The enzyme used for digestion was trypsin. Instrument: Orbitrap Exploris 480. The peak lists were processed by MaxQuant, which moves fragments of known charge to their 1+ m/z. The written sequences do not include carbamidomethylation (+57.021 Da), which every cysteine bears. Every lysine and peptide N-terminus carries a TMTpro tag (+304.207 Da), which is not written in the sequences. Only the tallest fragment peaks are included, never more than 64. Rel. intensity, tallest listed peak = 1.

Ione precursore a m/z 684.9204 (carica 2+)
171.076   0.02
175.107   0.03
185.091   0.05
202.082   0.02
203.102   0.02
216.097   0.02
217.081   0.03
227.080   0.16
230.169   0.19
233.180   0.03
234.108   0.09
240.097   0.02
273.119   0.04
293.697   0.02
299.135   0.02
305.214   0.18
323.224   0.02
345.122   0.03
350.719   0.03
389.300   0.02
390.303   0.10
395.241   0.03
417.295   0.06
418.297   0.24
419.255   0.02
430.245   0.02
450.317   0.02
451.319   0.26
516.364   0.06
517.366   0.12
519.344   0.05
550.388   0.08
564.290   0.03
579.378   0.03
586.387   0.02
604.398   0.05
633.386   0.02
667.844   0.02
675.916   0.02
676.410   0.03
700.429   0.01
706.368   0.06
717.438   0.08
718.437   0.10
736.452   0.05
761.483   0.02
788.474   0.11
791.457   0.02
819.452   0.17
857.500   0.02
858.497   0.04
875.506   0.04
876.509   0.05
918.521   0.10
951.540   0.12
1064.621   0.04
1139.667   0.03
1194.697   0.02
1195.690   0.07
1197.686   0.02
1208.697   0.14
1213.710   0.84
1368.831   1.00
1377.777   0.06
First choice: ITNGEVK (confidence 95%)
Molecular formula: C48[13C]14H107N11[15N]4O18
Theoretical neutral mass: 1367.8270 Da
Precursor error: -0.5 ppm
Explained intensity: 47%
Cleavages seen: 5 of 6
Neutral mass: 1367.826 Da
What each peak is: 273.12: internal TNG, 305.21: whole tag, 390.30: a1, 418.30: b1, 451.32: y1, 519.34: b2, 550.39: y2, 633.39: b3, 675.92: precursor-H2O^2, 676.41: precursor-NH3^2, 718.44: y4-H2O, 736.45: y4, 791.46: a5, 819.45: b5, 918.52: b6, 951.54: y6, 1368.83: precursor